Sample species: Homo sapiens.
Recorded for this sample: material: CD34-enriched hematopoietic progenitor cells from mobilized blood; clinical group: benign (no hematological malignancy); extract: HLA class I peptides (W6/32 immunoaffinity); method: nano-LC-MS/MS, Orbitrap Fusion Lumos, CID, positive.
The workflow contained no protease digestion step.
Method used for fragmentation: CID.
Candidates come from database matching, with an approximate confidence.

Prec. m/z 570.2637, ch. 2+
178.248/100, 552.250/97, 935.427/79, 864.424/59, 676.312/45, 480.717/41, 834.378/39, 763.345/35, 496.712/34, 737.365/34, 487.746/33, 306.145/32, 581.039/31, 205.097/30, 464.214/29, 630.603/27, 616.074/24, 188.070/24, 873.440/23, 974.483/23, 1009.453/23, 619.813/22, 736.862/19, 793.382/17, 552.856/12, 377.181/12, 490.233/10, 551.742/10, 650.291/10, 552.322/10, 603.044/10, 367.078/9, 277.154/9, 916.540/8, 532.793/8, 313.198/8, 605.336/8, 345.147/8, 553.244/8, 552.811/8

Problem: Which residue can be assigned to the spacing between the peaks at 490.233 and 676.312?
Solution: A difference of 186.079 is observed; it matches tryptophan (W), residue mass 186.079.

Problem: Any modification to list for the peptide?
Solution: Yes. To be listed: oxidation on M4.

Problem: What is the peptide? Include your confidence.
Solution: QTLM(ox)WSATW
Conf.: very high, 99%

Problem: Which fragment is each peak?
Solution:
y1: 205.097
y2: 306.145
y3: 377.181
y4: 464.214
b4: 490.233
y5: 650.291
b5: 676.312
b6: 763.345
b7: 834.378
b8: 935.427

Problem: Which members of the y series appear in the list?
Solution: y1, y2, y3, y4 and y5.